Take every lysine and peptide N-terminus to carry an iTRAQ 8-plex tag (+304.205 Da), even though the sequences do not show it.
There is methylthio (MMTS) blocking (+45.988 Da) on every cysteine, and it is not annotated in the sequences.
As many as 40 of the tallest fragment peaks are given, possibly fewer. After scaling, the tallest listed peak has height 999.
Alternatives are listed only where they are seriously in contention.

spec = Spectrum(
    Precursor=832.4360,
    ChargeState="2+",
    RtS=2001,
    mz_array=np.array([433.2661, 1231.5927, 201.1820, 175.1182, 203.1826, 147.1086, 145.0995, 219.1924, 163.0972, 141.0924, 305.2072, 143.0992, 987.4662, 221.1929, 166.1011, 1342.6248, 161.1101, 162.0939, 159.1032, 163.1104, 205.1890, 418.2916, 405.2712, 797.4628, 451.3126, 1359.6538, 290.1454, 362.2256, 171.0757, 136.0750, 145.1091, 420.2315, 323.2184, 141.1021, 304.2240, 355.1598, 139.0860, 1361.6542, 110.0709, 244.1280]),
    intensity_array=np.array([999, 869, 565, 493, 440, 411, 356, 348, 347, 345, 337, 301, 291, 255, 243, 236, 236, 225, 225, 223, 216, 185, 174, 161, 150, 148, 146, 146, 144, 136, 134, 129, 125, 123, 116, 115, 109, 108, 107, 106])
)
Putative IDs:
1) QPFPEQTLEDR (90%)
Modified residues: only the fixed ones | Molecular formula: C66[13C]7H114N19[15N]O24 | Calculated mass: 1662.8520 Da | Explained intensity: 29% | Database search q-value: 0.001 | Stretches of unproven order: P2-F3, P4-E9
Interpreted peaks: 433.2661 = b1+, 1231.5927 = y10+, 175.1182 = y1+, 987.4662 = y8+, 405.2712 = a1+, 290.1454 = y2+, 355.1598 = internal PEQ

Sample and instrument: In terms of species, the sample is from Trichinella pseudospiralis. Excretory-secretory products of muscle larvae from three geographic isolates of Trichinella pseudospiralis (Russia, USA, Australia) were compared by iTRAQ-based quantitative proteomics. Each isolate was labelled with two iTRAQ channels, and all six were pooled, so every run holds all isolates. Sample conditions: material: excretory-secretory products of muscle larvae; time: muscle larva stage; isolates mixed: USA, Australia, Russia (2 channels each). Digestion enzyme: trypsin. MS instrument: Q Exactive.